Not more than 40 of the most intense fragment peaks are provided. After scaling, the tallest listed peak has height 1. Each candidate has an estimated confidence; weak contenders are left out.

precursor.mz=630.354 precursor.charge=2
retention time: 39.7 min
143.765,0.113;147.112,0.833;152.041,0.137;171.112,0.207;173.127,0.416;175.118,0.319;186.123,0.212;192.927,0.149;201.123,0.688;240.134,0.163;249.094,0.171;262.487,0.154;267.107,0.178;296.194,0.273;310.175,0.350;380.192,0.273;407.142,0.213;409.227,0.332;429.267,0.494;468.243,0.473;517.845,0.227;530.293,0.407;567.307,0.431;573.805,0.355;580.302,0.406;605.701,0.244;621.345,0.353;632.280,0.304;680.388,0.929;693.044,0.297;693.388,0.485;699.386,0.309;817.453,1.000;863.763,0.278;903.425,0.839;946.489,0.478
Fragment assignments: 817.453 y7; 680.388 y6; 147.112 y1; 201.123 b2; 693.388 b6; 946.489 y8; 468.243 y4; 567.307 y5; 173.127 a2; 530.293 y9(2+); 580.302 b5; 573.805 y10(2+); 621.345 parent-H2O(2+); 310.175 y2; 409.227 y7(2+); 296.194 b3-H2O; 380.192 int IEH; 267.107 int EH; 249.094 int EH-H2O
Best match: LSIEHIVSAYK
Probability correct: 0.99
Mods: none
Formula: C58H94N14O17
Calculated monoisotopic mass: 1258.6921 Da
Share of listed intensity explained: 65%
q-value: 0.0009
Observed mass: 1258.693 Da

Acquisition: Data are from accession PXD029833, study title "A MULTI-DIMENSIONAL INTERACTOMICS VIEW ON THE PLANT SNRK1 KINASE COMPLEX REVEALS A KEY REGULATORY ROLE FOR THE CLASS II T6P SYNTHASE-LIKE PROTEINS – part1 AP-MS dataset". The biological source of the sample is Arabidopsis thaliana. Peptides were produced with trypsin as the protease.